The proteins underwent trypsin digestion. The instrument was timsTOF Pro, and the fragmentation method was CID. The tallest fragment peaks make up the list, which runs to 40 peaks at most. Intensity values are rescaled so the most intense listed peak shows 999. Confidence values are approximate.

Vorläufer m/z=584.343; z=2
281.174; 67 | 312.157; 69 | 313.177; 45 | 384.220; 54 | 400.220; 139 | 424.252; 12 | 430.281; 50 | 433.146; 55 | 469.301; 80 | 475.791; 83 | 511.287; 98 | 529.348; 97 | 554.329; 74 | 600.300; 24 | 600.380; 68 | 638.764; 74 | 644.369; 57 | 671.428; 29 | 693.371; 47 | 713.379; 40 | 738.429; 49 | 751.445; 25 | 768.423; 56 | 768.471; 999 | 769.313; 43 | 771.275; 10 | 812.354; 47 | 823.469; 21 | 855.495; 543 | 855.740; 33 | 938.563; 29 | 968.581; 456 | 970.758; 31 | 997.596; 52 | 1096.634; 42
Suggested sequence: AQIMRPAKPR - low
Measured neutral mass: 1166.671 Da
Peak annotations:
768.423 b7
855.495 y7
968.581 y8
1096.634 y9